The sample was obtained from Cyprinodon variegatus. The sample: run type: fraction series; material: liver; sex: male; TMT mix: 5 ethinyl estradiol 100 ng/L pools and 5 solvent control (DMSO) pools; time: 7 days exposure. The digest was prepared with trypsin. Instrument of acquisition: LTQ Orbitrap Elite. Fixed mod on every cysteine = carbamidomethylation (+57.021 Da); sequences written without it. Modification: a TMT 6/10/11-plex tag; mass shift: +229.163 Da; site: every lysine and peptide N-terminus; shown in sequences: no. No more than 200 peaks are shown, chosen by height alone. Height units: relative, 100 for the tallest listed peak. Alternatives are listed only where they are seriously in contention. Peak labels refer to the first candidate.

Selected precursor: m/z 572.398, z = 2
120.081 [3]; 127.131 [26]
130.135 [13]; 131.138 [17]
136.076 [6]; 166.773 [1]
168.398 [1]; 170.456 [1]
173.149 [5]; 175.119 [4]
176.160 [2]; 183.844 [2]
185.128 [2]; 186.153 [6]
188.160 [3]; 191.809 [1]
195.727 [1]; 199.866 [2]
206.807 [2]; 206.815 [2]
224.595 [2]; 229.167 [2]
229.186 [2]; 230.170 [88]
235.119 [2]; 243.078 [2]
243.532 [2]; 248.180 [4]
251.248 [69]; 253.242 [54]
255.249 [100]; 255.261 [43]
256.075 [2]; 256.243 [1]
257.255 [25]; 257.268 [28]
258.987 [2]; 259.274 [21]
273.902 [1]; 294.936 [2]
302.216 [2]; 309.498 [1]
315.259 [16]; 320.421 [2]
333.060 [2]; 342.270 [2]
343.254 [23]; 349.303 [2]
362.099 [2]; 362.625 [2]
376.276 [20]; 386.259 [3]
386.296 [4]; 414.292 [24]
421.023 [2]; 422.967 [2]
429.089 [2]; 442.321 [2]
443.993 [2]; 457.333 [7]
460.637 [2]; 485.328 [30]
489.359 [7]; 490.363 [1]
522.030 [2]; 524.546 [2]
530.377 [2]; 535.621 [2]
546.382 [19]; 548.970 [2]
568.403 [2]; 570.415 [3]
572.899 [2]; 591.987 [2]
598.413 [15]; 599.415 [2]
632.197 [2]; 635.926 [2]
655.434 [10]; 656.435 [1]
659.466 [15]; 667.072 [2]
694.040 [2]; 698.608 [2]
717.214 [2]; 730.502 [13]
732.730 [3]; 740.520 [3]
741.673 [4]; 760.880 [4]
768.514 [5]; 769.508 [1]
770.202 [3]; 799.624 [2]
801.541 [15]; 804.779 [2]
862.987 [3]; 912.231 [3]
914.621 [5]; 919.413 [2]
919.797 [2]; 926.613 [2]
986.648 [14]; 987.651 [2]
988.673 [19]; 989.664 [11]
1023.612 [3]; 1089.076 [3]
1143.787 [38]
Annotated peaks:
y1	376.276
y2	489.359
y3	546.382
y4	659.466
y5	730.502
y6	801.541
b1	343.254
b2	414.292
b3	485.328
b4	598.413
b5	655.434
b6	768.514
a1	315.259
a2	386.296
a3	457.333
a4	570.415
a6	740.520
precursor	1143.787
tag ion	230.170
reporter	127.131
reporter	130.135
reporter	131.138
y2 isotope	490.363
b4 isotope	599.415
b5 isotope	656.435
Sequence: LAALGLK
Est. probability: 0.98
Mods: only the fixed ones
Chemical formula: C48[13C]8H100N10[15N]2O12
Intensity explained: 43%
Protein's organism: Cyprinodon variegatus
Precursor neutral mass: 1142.781 Da
Order not shown by the fragments: none